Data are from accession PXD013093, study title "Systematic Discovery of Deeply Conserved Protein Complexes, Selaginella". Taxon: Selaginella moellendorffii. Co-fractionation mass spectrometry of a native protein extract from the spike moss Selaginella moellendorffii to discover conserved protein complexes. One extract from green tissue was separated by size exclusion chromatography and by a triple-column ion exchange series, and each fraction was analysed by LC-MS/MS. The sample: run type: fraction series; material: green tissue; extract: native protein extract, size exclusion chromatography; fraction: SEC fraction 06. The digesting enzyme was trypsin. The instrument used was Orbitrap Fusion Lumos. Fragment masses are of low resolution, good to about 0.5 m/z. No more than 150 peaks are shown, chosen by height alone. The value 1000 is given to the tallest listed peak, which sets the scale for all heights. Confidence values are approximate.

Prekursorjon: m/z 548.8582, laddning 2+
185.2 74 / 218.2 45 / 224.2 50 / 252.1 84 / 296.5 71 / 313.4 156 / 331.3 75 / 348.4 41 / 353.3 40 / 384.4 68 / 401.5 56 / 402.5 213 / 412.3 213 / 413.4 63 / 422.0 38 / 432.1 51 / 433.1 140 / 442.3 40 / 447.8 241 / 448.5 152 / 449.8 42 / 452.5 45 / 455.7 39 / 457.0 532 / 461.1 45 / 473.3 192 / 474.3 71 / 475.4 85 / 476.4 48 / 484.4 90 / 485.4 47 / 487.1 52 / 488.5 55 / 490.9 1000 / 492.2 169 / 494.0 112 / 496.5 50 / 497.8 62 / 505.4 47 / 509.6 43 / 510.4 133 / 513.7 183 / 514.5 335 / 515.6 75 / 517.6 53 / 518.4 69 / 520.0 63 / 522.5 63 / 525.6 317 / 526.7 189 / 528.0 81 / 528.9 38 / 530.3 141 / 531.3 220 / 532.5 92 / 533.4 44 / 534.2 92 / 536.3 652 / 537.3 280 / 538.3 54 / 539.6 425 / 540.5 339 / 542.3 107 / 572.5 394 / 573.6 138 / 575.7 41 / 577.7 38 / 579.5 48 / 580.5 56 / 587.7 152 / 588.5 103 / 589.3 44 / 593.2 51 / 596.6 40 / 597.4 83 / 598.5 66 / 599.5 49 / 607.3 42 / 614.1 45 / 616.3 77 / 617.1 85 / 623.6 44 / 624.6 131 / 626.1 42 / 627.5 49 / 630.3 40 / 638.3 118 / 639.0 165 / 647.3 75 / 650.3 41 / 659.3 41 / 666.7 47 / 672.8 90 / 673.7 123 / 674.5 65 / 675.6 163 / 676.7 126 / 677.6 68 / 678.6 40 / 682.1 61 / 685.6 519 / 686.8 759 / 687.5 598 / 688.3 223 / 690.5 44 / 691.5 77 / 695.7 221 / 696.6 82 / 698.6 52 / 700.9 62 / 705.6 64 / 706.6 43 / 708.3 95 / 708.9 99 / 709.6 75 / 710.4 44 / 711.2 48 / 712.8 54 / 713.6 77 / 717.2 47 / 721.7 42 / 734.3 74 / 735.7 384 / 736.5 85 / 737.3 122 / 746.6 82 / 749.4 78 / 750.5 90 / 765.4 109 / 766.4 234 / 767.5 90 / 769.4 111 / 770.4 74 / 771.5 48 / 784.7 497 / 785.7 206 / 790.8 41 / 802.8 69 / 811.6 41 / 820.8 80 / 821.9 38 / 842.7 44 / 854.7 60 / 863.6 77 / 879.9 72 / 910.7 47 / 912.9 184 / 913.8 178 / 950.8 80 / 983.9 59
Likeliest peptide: IAQVIVAAIAK
Assignment confidence: 99%
Modifications: none
Calculated mass: 1095.7016 Da
Error: +0.2 ppm
Matched intensity: 28%
Species: Selaginella moellendorffii
What each peak is: 457.0 y9++, 685.6 y7, 784.7 y8, 539.6 precursor-H2O++, 572.5 y6, 525.6 b5, 766.4 b8, 695.7 b7, 412.3 b4, 402.5 y4, 785.7 y8 13C, 473.3 y5, 912.9 y9, 313.4 b3, 573.6 y6 13C, 624.6 b6, 767.5 b8 13C, 696.6 b7 13C, 950.8 b10, 331.3 y3, 185.2 b2, 474.3 y5 13C, 413.4 b4 13C